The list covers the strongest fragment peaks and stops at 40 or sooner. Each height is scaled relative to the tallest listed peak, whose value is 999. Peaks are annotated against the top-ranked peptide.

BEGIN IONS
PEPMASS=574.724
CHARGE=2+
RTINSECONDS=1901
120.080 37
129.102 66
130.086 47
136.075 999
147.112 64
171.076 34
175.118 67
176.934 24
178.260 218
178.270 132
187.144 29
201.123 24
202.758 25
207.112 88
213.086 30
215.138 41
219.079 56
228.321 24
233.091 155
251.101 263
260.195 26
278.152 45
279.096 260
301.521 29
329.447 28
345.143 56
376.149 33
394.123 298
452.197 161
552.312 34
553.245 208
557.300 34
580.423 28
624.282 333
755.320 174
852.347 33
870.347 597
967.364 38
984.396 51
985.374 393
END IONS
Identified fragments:
y1 +K: 147.11
y2 +M: 278.15
y3 +C(pam): 452.20
y4 +T: 553.25
y5 +A: 624.28
y6 +M: 755.32
y7 +D: 870.35
y8 +D: 985.37
b2 +YD: 279.10
b3 +D: 394.12
y1-H2O: 129.10
y1-NH3: 130.09
y8-H2O: 967.36
a2: 251.10
imm(Y): 136.08
Top candidate: YDDMATC(pam)MK (prob. 90%)
Calculated mass: 1147.4348 Da | Backbone bonds with an ion: 8 of 8 | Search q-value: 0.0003 | Protein match: 14-3-3 protein theta (YWHAQ, A0A096NIX1) | Protein positions: 19-27 | Observed mass: 1147.433 Da

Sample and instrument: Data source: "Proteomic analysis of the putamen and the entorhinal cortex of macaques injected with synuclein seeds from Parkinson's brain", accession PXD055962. Protein digestion was performed with trypsin. Acquisition details: instrument Orbitrap Fusion Lumos, fragmentation HCD.